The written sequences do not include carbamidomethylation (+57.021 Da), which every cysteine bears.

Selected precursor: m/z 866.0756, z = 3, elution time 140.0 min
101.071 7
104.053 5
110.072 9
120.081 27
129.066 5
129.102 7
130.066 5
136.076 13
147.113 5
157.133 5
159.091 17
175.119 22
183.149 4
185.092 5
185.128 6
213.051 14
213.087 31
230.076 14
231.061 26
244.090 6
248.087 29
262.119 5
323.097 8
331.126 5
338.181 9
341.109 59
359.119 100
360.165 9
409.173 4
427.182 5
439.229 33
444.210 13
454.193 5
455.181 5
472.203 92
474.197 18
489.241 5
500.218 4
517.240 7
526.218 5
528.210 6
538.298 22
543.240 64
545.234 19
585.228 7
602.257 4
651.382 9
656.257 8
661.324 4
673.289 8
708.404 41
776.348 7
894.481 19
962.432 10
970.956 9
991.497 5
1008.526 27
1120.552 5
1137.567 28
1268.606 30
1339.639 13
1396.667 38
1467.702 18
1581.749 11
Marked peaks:
ion	m/z
y1 +R	175.119
y2 +Y	338.181
y3 +T	439.229
y4 +V	538.298
y5 +L	651.382
y6 +G	708.404
y7 +W	894.481
y8 +N	1008.526
y9 +E	1137.567
y10 +M	1268.606
y11 +A	1339.639
y12 +G	1396.667
y13 +A	1467.702
y14 +N	1581.749
y17++ +PDF	970.956
b2 +[+27.9949]-SD	231.061
b3 +Q	359.119
b4 +I	472.203
b5 +A	543.240
y8-NH3	991.497
y11-H2O++	661.324
y17-NH3++	962.432
b2-H2O	213.051
b3-H2O	341.109
b4-H2O	454.193
b4-NH3	455.181
b5-NH3	526.218
a3	331.126
a4	444.210
internal-AG	129.066
internal-IA-CO	157.133
internal-PD-CO	185.092
internal-IA	185.128
internal-PD	213.087
internal-DQ	244.090
internal-FN	262.119
internal-PDFN	474.197
internal-PDFNA	545.234
internal-PDFNAG	602.257
immonium Q	101.071
immonium M	104.053
immonium F	120.081
immonium Y	136.076
immonium W	159.091
Proposed sequence: [+27.9949]-SDQIALPDFNAGAMENWGLVTYR
Conf.: moderate
Competing matches: S[+27.9949]DQIALPDFNAGAMENWGLVTYR (very low)
Too few site-determining ions to place the modification firmly.
Protein match: Aminopeptidase N (Anpep, P97449) | Location: 340-362 | Measured neutral mass: 2595.205 Da

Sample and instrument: The sample comes from Mus musculus. Sample details: genotype: wild type; material: intestine; extract: integral membrane fraction (carbonate-extracted); time: adult. The enzyme used for digestion was trypsin.